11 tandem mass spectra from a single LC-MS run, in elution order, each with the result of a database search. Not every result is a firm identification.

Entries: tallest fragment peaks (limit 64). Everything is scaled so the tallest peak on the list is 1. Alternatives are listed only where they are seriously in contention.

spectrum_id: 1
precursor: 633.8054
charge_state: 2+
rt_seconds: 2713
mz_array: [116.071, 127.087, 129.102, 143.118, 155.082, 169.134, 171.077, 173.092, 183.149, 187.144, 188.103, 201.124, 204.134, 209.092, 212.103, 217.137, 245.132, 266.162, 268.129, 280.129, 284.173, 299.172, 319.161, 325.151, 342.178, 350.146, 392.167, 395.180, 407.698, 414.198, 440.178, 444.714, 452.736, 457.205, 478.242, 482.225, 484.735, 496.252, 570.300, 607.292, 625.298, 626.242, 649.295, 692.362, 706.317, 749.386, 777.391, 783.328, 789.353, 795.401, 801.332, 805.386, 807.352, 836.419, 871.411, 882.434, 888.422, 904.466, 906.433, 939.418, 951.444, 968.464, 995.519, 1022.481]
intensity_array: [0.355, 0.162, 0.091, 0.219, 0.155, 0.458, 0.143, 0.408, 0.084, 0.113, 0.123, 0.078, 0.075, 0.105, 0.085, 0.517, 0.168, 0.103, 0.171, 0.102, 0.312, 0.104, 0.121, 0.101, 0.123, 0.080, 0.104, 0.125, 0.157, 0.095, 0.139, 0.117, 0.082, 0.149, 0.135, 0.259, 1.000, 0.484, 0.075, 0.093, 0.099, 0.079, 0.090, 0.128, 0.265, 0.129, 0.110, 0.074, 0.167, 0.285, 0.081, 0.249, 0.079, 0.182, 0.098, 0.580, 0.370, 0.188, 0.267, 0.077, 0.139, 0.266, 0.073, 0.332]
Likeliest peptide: IMADSGPIYD(+57.02)K (45%) / IMADSGPIYDK(+57.02) (30%) / other (25%)
The doubt is over which residue is modified.
Labelled peaks under the best match: y2 (319.16), y3 (482.23), y5 (692.36), y6 (749.39), y7 (836.42), y8 (951.44), y9 (1022.48), b2 (245.13), y1-H2O (129.10), a2 (217.14), precursor-NH3++ (625.30)

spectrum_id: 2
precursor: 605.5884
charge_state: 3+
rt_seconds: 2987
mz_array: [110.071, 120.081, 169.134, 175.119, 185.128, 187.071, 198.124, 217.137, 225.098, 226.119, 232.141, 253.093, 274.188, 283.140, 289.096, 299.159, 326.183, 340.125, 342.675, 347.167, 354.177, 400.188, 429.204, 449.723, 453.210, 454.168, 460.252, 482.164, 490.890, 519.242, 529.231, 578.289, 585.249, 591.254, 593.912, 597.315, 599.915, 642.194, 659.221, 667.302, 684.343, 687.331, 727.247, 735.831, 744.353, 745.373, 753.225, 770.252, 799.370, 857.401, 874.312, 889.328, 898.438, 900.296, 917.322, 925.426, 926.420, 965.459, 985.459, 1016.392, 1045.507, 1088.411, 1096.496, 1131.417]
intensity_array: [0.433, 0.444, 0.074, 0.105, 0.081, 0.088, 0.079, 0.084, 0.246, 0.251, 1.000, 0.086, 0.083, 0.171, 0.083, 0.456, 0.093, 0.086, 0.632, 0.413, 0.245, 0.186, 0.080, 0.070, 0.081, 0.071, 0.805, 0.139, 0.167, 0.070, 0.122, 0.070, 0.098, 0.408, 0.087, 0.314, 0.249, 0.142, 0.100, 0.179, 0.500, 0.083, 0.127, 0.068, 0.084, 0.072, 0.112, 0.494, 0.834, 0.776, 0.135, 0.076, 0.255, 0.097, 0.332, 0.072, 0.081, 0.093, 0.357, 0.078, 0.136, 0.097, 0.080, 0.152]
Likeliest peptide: (+43.01)-GEDHC(+57.02)QFVDSHLDGR (60%) / other (40%)
Labelled peaks: y1 (175.12), y2 (232.14), y3 (347.17), y4 (460.25), y5 (597.32), y5++ (299.16), y6 (684.34), y6++ (342.68), y7 (799.37), y7++ (400.19), y8 (898.44), y8++ (449.72), y9 (1045.51), y11++ (667.30), y12++ (735.83), y12+++ (490.89), y13+++ (529.23), b4 (482.16), b5 (642.19), b6 (770.25), b7 (917.32), b8 (1016.39), b9 (1131.42), b6-NH3 (753.23), b7-NH3 (900.30), a4 (454.17), a7 (889.33), precursor-NH3+++ (599.92), internal SH (225.10), internal DH (253.09), internal C(+57.02)Q (289.10), internal DSH (340.13), internal DSHL (453.21), H immonium (110.07), F immonium (120.08)

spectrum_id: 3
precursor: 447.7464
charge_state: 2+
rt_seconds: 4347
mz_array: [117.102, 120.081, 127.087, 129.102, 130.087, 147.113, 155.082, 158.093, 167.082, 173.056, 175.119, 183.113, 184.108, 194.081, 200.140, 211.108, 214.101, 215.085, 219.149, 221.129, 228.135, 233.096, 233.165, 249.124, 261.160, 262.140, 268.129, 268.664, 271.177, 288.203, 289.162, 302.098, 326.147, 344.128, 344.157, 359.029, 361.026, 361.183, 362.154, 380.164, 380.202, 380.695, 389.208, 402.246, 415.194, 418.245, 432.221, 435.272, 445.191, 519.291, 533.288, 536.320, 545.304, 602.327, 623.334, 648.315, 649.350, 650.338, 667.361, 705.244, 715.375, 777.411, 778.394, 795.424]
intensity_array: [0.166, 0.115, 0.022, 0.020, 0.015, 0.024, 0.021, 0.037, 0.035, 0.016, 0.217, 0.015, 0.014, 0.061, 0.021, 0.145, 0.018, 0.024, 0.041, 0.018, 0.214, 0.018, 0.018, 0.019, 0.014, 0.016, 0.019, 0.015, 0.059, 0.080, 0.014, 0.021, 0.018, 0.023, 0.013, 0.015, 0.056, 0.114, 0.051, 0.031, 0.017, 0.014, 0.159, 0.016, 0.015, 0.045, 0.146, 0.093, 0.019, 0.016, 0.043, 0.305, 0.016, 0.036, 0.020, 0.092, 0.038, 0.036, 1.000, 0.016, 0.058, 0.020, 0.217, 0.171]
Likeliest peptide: VQMTFLR (99%)
Labelled peaks: y1 (175.12), y2 (288.20), y3 (435.27), y4 (536.32), y4++ (268.66), y5 (667.36), y6 (795.42), b2 (228.14), y1-NH3 (158.09), y2-NH3 (271.18), y3-NH3 (418.25), y4-NH3 (519.29), y5-H2O (649.35), y5-NH3 (650.34), y6-H2O (777.41), y6-NH3 (778.39), y6-H2O++ (389.21), b2-NH3 (211.11), a2 (200.14), internal MT-H2O (215.09), internal TF-CO (221.13), internal MT (233.10), internal FL-CO (233.17), internal TF (249.12), internal FL (261.16), internal MTF-H2O (362.15), internal MTF (380.16), F immonium (120.08)

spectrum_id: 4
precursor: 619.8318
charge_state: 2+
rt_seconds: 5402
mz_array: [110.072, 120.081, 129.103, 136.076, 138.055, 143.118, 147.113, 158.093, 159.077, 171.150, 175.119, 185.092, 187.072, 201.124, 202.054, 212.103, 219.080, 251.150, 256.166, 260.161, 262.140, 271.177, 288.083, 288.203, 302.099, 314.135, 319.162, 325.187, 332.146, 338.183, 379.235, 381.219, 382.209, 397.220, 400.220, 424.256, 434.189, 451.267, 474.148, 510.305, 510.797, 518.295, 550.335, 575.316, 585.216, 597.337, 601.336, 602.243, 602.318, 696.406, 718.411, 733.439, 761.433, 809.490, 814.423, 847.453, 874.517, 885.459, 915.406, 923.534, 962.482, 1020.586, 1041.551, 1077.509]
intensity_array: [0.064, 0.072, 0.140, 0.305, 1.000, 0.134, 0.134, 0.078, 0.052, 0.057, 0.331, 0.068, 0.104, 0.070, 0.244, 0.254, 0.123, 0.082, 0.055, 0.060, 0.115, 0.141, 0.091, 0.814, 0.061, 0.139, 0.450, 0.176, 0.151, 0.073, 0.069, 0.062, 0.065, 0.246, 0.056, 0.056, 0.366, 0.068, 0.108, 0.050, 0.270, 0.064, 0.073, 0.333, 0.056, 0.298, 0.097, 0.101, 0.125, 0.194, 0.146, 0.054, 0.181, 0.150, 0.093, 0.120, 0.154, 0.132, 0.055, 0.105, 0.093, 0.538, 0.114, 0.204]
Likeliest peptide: AM(+15.99)PNLVSLHLQ (99%)
Labelled peaks: y2 (260.16), y3 (397.22), y4 (510.31), y5 (597.34), y6 (696.41), y7 (809.49), y8 (923.53), y9 (1020.59), y9++ (510.80), b2 (219.08), b9-NH3 (962.48), internal PNL (325.19), internal SLH (338.18), internal PNLV (424.26), internal SLHL (451.27), H immonium (110.07)

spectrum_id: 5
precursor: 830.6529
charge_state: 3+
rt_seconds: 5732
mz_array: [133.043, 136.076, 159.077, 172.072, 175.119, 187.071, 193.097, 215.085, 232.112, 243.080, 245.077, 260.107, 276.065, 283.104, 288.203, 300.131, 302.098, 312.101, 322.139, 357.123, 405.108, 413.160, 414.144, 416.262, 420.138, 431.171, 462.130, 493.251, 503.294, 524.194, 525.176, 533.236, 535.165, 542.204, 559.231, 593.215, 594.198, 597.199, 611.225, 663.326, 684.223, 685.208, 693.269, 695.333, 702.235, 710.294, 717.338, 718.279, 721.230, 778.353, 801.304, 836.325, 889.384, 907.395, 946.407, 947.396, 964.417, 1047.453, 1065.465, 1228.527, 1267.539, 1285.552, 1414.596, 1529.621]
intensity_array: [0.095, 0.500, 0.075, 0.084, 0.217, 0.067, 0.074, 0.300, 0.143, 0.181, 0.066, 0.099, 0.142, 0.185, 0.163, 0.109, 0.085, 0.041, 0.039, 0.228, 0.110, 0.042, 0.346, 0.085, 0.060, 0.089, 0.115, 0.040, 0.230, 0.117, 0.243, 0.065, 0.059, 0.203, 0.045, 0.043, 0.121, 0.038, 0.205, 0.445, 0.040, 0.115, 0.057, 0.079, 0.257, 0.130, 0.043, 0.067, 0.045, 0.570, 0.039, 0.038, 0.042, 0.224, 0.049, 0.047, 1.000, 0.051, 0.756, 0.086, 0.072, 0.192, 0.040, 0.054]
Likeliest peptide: C(+39.99)VNGQC(+57.02)VC(+57.02)DEGYTGEDC(+57.02)SQLR (75%) / other (25%)
Labelled peaks: y1 (175.12), y2 (288.20), y3 (416.26), y4 (503.29), y5 (663.33), y6 (778.35), y7 (907.40), y8 (964.42), y9 (1065.47), y9++ (533.24), y10 (1228.53), y11 (1285.55), y12 (1414.60), y13 (1529.62), b2 (243.08), b3 (357.12), b4 (414.14), b5 (542.20), b6 (702.24), b7 (801.30), y7-H2O (889.38), y8-H2O (946.41), y8-NH3 (947.40), y9-H2O (1047.45), y11-H2O (1267.54), y14-H2O++ (836.33), b5-H2O (524.19), b5-NH3 (525.18), b6-H2O (684.22), b6-NH3 (685.21), a2 (215.09), internal TG (159.08), internal NG (172.07), internal EG (187.07), internal C(+57.02)V-CO (232.11), internal DE (245.08), internal C(+57.02)V (260.11), internal C(+57.02)D (276.07), internal NGQ (300.13), internal DEG (302.10), internal GYT (322.14), internal C(+57.02)DE (405.11), internal C(+57.02)VC(+57.02) (420.14), internal C(+57.02)DEG (462.13), internal C(+57.02)VC(+57.02)D (535.17), C(cam) immonium (133.04), Y immonium (136.08)

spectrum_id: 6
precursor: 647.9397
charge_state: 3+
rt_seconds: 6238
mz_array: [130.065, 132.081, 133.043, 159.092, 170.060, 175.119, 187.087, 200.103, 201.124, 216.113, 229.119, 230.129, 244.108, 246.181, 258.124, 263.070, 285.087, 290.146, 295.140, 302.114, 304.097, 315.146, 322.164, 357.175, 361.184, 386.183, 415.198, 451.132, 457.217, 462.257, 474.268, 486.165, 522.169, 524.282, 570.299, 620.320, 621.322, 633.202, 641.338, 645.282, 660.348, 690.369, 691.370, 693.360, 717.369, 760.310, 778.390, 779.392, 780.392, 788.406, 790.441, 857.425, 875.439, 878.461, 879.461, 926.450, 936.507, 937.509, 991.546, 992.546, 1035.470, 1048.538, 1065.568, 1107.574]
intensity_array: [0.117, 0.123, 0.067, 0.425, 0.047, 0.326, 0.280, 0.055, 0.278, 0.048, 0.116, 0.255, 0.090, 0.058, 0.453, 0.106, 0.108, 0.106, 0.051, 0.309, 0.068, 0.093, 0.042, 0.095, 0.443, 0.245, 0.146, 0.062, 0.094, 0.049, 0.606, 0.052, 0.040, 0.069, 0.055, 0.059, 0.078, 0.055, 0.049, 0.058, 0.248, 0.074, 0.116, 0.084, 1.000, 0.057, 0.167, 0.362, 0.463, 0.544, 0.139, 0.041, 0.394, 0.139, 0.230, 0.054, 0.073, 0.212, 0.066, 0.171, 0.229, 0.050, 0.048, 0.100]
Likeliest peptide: AWQAGMDM(+15.99)C(+57.02)SAGWLADR (95%)
Labelled peaks: y1 (175.12), y2 (290.15), y3 (361.18), y4 (474.27), y5 (660.35), y6 (717.37), y7 (788.41), y8 (875.44), y9 (1035.47), b2 (258.12), b3 (386.18), b4 (457.22), b6 (645.28), b7 (760.31), y5-NH3++ (322.16), y8-H2O (857.43), a2 (230.13), internal QA (200.10), internal GW-CO (216.11), internal GW (244.11), internal DM(+15.99) (263.07), internal GMD (304.10), internal WQ (315.15), internal GMDM(+15.99) (451.13), C(cam) immonium (133.04), W immonium (159.09)

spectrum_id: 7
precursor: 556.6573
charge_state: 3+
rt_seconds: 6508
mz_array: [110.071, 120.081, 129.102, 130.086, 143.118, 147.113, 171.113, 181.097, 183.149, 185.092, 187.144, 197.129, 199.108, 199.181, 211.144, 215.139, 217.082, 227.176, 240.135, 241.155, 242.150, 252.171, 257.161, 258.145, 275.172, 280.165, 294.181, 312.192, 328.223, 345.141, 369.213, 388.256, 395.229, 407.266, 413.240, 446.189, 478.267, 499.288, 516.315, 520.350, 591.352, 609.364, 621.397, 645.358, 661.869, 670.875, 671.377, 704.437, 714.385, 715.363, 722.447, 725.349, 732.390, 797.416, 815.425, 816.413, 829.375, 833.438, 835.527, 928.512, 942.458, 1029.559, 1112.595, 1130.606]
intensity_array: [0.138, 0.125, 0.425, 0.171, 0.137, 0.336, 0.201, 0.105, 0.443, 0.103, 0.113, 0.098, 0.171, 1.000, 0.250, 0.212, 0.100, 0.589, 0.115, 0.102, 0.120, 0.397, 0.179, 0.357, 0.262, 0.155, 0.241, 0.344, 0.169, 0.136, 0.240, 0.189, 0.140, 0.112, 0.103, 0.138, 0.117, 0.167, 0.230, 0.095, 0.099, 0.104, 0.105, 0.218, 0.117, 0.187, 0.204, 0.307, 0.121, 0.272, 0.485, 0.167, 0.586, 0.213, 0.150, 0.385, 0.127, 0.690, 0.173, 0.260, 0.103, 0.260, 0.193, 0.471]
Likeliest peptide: LLTPITT(-18.01)LTSEQIQK (55%) / LLTPITTLT(-18.01)SEQIQK (25%) / other (20%)
The doubt is over which residue is modified.
Labelled peaks under the best match: y1 (147.11), y2 (275.17), y3 (388.26), y4 (516.32), y5 (645.36), y6 (732.39), y7 (833.44), y9 (1029.56), y10 (1130.61), y12++ (670.88), b2 (227.18), b3 (328.22), b7 (722.45), b8 (835.53), y1-H2O (129.10), y1-NH3 (130.09), y2-H2O (257.16), y2-NH3 (258.15), y4-NH3 (499.29), y6-H2O (714.39), y6-NH3 (715.36), y7-H2O (815.43), y7-NH3 (816.41), y8-H2O (928.51), y10-H2O (1112.60), y12-H2O++ (661.87), b4-H2O (407.27), b5-H2O (520.35), b6-H2O (621.40), b7-H2O (704.44), a2 (199.18), internal TP-CO (171.11), internal TP-H2O (181.10), internal PI-CO (183.15), internal TT(-18.01) (185.09), internal LT-CO (187.14), internal T(-18.01)L (197.13), internal TP (199.11), internal PI (211.14), internal LT (215.14), internal SE (217.08), internal QI (242.15), internal LTP-H2O (294.18), internal LTP (312.19), internal SEQ (345.14), internal PITT(-18.01) (395.23), internal TPIT (413.24), internal TSEQ (446.19), internal PITT(-18.01)LT (609.36), y12++ 13C (671.38)

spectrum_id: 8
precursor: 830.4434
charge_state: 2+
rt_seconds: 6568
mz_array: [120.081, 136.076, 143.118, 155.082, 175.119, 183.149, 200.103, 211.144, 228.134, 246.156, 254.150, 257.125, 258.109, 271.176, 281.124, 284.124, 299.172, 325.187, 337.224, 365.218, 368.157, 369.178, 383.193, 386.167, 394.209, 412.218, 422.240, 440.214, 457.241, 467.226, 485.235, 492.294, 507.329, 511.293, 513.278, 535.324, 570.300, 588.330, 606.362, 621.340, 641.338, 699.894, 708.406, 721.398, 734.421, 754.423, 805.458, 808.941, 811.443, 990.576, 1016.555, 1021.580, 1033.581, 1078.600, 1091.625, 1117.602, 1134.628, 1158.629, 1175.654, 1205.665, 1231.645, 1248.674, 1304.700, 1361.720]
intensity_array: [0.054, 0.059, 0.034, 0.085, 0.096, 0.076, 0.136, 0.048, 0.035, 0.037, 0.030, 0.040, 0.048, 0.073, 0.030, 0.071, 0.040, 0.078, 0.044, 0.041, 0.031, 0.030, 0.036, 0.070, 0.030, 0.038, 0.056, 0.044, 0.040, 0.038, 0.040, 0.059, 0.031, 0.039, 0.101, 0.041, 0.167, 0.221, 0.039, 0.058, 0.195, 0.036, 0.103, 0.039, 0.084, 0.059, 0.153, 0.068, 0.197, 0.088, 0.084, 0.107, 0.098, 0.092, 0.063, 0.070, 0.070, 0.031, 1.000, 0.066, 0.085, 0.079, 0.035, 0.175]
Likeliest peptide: GGSPLNTGK(+43.01)ALEFVAR (90%)
Labelled peaks: y1 (175.12), y2 (246.16), y4 (492.29), y5 (621.34), y6 (734.42), y7 (805.46), y9 (1033.58), y10 (1134.63), y11 (1248.67), b5 (412.22), y9-NH3 (1016.56), y10-NH3 (1117.60), y11-NH3 (1231.65), y13-NH3++ (721.40), b4-H2O (281.12), b5-H2O (394.21), internal PLN (325.19), F immonium (120.08)

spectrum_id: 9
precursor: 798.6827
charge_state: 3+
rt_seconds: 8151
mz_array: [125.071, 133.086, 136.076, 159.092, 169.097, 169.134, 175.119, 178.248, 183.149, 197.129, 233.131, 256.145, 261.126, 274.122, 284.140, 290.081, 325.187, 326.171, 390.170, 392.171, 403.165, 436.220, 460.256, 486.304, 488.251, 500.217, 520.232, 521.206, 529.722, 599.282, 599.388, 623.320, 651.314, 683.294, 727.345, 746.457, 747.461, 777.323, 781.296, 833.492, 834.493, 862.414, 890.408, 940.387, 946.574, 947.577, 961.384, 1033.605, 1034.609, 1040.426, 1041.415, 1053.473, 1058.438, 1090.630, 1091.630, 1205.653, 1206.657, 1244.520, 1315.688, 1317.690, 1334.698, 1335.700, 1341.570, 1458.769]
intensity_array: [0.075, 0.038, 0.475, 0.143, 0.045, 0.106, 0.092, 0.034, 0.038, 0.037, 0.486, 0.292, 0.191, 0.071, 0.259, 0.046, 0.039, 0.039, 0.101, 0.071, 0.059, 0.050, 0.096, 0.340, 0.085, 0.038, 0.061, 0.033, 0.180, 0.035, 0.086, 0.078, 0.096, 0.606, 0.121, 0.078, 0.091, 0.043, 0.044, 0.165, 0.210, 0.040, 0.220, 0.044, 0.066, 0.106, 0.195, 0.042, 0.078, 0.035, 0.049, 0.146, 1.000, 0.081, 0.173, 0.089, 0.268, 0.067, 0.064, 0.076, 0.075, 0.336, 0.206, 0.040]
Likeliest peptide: IC(+57.02)EPLGGYYPWPYN(+0.98)YQGC(+57.02)R (99%)
Labelled peaks: y1 (175.12), y3 (392.17), y4 (520.23), y5 (683.29), y7 (961.38), y8 (1058.44), y8++ (529.72), y9 (1244.52), y10 (1341.57), b2 (274.12), b3 (403.17), b4 (500.22), b7 (727.35), b8 (890.41), b9 (1053.47), y6-NH3 (781.30), y8-NH3 (1041.42), y8-NH3++ (521.21), a8 (862.41), internal PW-CO (256.15), internal YP (261.13), internal PW (284.14), internal C(+57.02)E (290.08), internal PLGG (325.19), internal PLGGY (488.25), internal PLGGYY (651.31), Y immonium (136.08), W immonium (159.09)

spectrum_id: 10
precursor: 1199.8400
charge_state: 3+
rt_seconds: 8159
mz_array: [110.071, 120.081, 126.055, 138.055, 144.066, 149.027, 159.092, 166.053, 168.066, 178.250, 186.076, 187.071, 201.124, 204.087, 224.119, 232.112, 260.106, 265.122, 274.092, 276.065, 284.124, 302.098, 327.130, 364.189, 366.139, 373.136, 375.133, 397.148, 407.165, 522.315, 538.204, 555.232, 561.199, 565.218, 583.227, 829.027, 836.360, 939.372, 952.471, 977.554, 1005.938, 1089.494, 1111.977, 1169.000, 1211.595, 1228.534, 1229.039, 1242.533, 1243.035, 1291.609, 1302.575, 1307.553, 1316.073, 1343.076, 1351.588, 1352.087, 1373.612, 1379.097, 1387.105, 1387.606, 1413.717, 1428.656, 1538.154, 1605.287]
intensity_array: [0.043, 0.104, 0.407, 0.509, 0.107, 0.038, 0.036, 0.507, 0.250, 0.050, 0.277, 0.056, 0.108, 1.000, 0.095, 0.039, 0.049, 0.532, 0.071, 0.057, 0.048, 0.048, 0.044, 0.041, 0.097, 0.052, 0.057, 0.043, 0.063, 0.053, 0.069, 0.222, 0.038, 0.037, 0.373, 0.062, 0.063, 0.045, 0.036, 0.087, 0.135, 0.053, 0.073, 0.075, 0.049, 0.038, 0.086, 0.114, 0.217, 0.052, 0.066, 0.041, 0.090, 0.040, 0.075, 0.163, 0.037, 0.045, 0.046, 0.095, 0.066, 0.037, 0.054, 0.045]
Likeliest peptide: WSDGHPMQFENWRPNQPDNFFAAGEDC(+57.02)VVM(+15.99) (90%)
Labelled peaks: y1 (166.05), y2 (265.12), y3 (364.19), b5 (583.23), b8 (939.37), b13++ (836.36), b16++ (1005.94), b18++ (1111.98), b19++ (1169.00), b20++ (1242.53), b21++ (1316.07), b22++ (1351.59), b23++ (1387.11), y2-CH4SO (201.12), b5-H2O (565.22), b21-NH3++ (1307.55), b22-NH3++ (1343.08), a5 (555.23), internal GED (302.10), internal PDN (327.13), internal AGED (373.14), internal DC(+57.02)V (375.13), internal SDGH (397.15), internal DGHP (407.17), H immonium (110.07), F immonium (120.08), W immonium (159.09), b20++ 13C (1243.04), b22++ 13C (1352.09), b23++ 13C (1387.61)

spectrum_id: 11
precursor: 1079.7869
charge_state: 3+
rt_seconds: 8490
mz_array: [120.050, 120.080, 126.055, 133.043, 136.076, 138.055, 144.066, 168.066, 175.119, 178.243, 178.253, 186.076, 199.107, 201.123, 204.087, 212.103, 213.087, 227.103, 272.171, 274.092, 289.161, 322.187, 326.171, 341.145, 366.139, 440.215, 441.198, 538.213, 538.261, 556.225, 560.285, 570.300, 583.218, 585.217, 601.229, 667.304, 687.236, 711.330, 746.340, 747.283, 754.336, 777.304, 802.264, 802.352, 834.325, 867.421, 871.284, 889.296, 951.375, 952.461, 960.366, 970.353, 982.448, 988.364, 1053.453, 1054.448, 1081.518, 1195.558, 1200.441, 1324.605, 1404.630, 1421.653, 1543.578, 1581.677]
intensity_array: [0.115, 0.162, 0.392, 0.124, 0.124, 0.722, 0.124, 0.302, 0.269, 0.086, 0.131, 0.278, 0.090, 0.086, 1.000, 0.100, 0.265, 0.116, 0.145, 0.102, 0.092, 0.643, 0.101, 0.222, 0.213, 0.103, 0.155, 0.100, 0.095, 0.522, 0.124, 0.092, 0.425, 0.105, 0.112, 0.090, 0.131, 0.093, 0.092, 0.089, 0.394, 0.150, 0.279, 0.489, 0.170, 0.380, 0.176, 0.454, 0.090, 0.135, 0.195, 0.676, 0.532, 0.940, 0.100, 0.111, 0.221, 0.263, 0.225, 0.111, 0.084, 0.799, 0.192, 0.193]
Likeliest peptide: (+57.02)-DDFDHDSVPDIDDIC(+57.02)PENVDISETDFR (45%) / DDFDH(+57.02)DSVPDIDDIC(+57.02)PENVDISETDFR (25%) / other (30%)
The doubt is over which residue is modified.
Labelled peaks under the best match: y1 (175.12), y2 (322.19), y4 (538.26), y5 (667.30), y6 (754.34), y7 (867.42), y8 (982.45), y9 (1081.52), y10 (1195.56), y11 (1324.61), y12 (1421.65), y12++ (711.33), y13 (1581.68), b5 (687.24), b6 (802.26), b7 (889.30), b8 (988.36), b10 (1200.44), b13 (1543.58), y12-NH3 (1404.63), b7-H2O (871.28), b8-H2O (970.35), a8 (960.37), internal PE-CO (199.11), internal IS (201.12), internal PD (213.09), internal PE (227.10), internal PDI (326.17), internal PEN (341.15), internal PENV (440.22), internal PDID (441.20), internal PDIDD (556.23), F immonium (120.08), C(cam) immonium (133.04)

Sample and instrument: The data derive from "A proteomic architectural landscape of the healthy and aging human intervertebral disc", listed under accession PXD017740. The sample was taken from Homo sapiens. Sample details: material: intervertebral disc; extract: 4M guanidine hydrochloride extract, tryptic peptides; fraction: high pH reversed-phase fraction 2. Enzyme used for proteolysis: trypsin. Acquired on Orbitrap Fusion Lumos with HCD.